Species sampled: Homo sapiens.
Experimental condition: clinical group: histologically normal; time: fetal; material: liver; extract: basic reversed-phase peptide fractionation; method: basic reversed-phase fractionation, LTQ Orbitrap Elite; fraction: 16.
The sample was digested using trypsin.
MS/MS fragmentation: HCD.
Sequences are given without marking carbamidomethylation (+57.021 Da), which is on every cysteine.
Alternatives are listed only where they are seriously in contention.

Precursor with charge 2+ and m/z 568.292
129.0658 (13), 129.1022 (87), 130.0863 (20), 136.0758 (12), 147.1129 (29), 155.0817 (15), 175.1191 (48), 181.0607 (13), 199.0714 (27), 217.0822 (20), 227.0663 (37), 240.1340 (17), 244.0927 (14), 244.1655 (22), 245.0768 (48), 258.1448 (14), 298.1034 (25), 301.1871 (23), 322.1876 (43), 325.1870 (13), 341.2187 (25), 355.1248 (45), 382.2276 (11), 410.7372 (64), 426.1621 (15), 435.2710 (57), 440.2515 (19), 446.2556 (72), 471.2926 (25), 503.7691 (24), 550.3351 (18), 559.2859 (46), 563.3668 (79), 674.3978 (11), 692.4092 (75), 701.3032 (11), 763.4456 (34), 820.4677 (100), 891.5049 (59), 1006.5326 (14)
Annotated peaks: 820.4677 y7; 563.3668 y4; 692.4092 y5; 446.2556 y8++; 410.7372 y7++; 891.5049 y8; 435.2710 y3; 175.1191 y1; 245.0768 b2; 559.2859 prec-H2O++; 355.1248 b4-H2O; 322.1876 y2; 227.0663 b2-H2O; 763.4456 y6; 298.1034 b3-H2O; 503.7691 y9++; 217.0822 a2; 240.1340 internal-EK-H2O; 426.1621 b5-H2O; 1006.5326 y9; 244.0927 internal-DAG; 258.1448 internal-EK; 129.0658 internal-AG; 701.3032 b7; 674.3978 y5-H2O; 382.2276 y6++
Possible peptides: {"EDAGAEKIFR": "99%"}
Backbone bonds with an ion: 9 of 9; Protein: Protein unc-45 homolog A (UNC45A, Q9H3U1); Protein positions: 184-193; Species: Homo sapiens; Neutral mass: 1134.569 Da